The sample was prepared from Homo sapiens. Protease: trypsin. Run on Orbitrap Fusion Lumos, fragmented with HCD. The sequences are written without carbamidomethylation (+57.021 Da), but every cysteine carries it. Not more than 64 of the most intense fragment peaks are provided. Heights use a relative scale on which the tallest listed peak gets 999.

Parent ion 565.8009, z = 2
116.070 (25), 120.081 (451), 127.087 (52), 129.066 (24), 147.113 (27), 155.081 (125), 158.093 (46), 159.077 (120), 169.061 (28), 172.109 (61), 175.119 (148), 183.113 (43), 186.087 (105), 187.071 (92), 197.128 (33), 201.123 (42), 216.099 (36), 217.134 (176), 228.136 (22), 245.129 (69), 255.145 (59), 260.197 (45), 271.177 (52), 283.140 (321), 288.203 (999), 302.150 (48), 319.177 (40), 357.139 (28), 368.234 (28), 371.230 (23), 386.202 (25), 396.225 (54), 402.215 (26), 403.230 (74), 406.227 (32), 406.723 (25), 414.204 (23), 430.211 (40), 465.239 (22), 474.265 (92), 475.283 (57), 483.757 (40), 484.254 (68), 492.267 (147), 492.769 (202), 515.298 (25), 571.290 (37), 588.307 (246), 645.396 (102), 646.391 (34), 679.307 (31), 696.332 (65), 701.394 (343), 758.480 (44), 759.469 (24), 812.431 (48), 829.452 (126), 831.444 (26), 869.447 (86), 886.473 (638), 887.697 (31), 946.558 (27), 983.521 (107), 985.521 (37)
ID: FPGQLNADLR [almost certain, 99%]
PTMs: none; Elemental formula: C50H79N15O15; Theoretical neutral mass: 1129.5880 Da; Observed mass: 1129.587 Da; Stretches of unproven order: none
Fragment assignments:
116.070 25 unknown
120.081 451 imm(F)
127.087 52 PG-CO internal
129.066 24 unknown
147.113 27 unknown
155.081 125 PG internal
158.093 46 y1-NH3
159.077 120 AD-CO internal
169.061 28 unknown
172.109 61 unknown
175.119 148 y1
183.113 43 unknown
186.087 105 GQ internal
187.071 92 AD internal
197.128 33 unknown
201.123 42 unknown
216.099 36 unknown
217.134 176 a2
228.136 22 LN internal
245.129 69 b2
255.145 59 unknown
260.197 45 unknown
271.177 52 y2-NH3
283.140 321 PGQ internal
288.203 999 y2
302.150 48 b3
319.177 40 unknown
357.139 28 unknown
368.234 28 unknown
371.230 23 unknown
386.202 25 y3-NH3
396.225 54 PGQL internal
402.215 26 a4
403.230 74 y3
406.227 32 y7-H2O 2+
406.723 25 unknown
414.204 23 unknown
430.211 40 b4
465.239 22 unknown
474.265 92 y4
475.283 57 unknown
483.757 40 y9-NH3 2+
484.254 68 unknown
492.267 147 y9 2+
492.769 202 unknown
515.298 25 unknown
571.290 37 unknown
588.307 246 y5
645.396 102 unknown
646.391 34 unknown
679.307 31 unknown
696.332 65 unknown
701.394 343 y6
758.480 44 unknown
759.469 24 unknown
812.431 48 y7-NH3
829.452 126 y7
831.444 26 unknown
869.447 86 y8-NH3
886.473 638 y8
887.697 31 unknown
946.558 27 unknown
983.521 107 y9
985.521 37 unknown